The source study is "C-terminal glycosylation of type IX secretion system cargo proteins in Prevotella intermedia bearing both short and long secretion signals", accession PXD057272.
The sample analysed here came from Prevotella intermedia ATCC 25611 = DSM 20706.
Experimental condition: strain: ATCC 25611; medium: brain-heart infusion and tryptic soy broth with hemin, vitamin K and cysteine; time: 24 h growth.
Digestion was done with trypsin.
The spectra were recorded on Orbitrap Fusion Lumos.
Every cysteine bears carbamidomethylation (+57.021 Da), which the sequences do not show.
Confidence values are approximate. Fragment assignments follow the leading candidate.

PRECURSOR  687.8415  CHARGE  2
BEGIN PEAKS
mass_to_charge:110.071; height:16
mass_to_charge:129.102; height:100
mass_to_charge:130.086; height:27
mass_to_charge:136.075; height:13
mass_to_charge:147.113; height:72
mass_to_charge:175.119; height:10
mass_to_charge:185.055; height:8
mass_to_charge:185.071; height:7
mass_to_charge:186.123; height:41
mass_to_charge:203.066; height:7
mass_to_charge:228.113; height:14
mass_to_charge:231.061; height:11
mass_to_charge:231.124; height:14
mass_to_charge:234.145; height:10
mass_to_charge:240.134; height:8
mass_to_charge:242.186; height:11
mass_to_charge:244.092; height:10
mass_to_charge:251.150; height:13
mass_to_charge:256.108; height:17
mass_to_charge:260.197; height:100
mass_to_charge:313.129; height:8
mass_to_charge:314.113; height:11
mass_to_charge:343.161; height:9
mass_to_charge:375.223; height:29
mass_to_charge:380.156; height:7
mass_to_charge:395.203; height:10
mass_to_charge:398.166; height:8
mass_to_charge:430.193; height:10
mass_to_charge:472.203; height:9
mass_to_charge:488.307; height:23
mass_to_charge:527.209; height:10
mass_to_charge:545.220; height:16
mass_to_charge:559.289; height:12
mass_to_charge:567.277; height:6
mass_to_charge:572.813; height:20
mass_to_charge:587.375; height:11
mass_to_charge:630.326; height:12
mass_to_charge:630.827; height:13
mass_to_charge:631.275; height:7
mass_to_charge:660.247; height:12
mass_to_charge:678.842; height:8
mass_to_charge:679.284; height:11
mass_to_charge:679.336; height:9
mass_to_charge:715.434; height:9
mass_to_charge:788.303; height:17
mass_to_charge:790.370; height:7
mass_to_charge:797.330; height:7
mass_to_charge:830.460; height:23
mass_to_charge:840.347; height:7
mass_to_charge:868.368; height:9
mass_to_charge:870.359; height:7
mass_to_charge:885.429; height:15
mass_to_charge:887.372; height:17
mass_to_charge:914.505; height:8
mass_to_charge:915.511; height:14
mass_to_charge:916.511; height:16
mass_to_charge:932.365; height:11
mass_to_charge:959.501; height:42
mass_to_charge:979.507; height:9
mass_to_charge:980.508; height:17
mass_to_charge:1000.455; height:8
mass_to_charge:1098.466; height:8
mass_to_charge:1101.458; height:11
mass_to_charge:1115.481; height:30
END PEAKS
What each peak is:
| m/z | ion |
|---|---|
| 129.102 | y1-H2O |
| 130.086 | y1-NH3 |
| 147.113 | y1 |
| 186.123 | internal GK |
| 203.066 | a2 |
| 231.061 | b2 |
| 242.186 | y2-H2O |
| 244.092 | internal DQ |
| 260.197 | y2 |
| 343.161 | internal DQV |
| 375.223 | y3 |
| 398.166 | b4-H2O |
| 430.193 | internal DGKE |
| 472.203 | internal EDQV |
| 488.307 | y4 |
| 527.209 | b5-H2O |
| 545.220 | b5 |
| 572.813 | y10^2 |
| 587.375 | y5 |
| 630.326 | y11^2 |
| 630.827 | y11^2 iso1 |
| 660.247 | b6 |
| 715.434 | y6 |
| 788.303 | b7 |
| 830.460 | y7 |
| 887.372 | b8 |
| 959.501 | y8 |
| 1000.455 | b9 |
| 1098.466 | b10-NH3 |
| 1115.481 | b10 |
Call: DDGKEDQVLDIK (0.99)
Modifications: none; Elemental formula: C57H95N15O24; Mass error: +0.7 ppm; Matched intensity: 67%; Cleavages seen: 10 of 11; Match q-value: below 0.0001; Observed mass: 1373.668 Da; Residues whose order the peaks leave open: G3-K4